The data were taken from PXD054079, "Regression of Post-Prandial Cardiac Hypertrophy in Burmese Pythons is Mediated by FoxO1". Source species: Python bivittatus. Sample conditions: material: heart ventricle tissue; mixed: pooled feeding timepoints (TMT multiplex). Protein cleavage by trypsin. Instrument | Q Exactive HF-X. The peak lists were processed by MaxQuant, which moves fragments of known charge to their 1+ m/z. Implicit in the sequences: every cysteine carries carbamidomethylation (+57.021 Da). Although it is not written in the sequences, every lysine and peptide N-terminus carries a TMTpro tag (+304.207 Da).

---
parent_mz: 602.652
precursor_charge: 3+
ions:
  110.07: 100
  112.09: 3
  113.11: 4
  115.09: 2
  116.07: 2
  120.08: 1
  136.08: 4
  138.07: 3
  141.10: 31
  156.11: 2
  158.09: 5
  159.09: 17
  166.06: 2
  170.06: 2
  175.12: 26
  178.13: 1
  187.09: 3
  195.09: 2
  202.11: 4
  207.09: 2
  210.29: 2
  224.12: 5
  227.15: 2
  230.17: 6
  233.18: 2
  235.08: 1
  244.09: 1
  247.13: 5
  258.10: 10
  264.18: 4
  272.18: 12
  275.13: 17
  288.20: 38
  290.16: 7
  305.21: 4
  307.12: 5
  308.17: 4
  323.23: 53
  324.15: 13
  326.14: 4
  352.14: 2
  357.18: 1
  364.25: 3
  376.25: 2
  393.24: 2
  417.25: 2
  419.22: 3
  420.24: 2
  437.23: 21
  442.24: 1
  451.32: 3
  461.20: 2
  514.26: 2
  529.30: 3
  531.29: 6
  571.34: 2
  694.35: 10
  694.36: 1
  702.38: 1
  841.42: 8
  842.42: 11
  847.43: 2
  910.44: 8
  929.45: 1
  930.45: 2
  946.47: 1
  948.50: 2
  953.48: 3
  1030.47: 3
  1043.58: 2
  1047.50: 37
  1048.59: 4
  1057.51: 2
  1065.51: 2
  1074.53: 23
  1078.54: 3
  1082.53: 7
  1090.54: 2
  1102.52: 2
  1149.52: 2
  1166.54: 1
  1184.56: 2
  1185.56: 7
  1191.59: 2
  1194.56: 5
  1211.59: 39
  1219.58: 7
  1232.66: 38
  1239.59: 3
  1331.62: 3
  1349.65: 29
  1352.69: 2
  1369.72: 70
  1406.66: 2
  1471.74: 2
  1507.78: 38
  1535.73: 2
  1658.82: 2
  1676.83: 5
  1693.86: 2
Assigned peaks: [(175.12, "y1"), (288.20, "y2"), (417.25, "y3"), (531.29, "y4"), (694.35, "y5"), (841.42, "y6"), (1065.51, "y8"), (158.09, "y1-NH3"), (514.26, "y4-NH3"), (910.44, "y7-H2O"), (1047.50, "y8-H2O"), (1184.56, "y9-H2O"), (357.18, "internal NEL"), (461.20, "internal WHH"), (110.07, "H immonium"), (112.09, "R-NH3 immonium"), (120.08, "F immonium"), (136.08, "Y immonium"), (159.09, "W immonium"), (305.21, "whole tag")]
Proposed peptide: IWHHSFYNELR
Confidence in the match: 99%
Modifications: only the fixed ones
Monoisotopic mass: 1804.9334 Da
Bonds covered: 7 of 10
Measured neutral mass: 1804.934 Da